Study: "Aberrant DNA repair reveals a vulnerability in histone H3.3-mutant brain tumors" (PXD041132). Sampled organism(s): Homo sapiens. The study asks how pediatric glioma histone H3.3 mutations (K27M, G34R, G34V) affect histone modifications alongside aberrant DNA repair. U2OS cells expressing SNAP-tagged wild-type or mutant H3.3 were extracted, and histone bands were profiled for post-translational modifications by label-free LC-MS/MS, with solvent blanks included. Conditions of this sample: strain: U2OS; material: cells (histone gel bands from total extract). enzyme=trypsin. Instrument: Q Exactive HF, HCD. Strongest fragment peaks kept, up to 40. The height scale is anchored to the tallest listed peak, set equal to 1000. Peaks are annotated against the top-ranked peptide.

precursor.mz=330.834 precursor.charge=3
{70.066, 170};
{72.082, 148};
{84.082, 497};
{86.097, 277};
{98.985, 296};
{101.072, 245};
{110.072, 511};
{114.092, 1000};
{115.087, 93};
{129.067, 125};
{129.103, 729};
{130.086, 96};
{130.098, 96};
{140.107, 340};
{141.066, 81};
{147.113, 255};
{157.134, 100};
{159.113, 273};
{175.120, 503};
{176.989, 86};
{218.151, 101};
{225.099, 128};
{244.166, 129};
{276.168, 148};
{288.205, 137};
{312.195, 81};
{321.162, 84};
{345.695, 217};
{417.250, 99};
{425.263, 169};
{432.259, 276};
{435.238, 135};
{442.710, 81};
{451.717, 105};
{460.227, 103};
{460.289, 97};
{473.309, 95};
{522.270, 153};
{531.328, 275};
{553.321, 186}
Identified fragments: y1 +R (175.120), y2 +I (288.205), y3 +H (425.263), y4 +Q (553.321), y5++ +H (345.695), y7++ +ND (460.227), y7-NH3++ (451.717), immonium L/I (86.097), immonium Q (101.072), immonium H (110.072)
Rank 1: ANDHQHIR
Confidence: 0.99
Mods: none
Formula: C40H63N17O13
Calculated monoisotopic mass: 989.4791 Da
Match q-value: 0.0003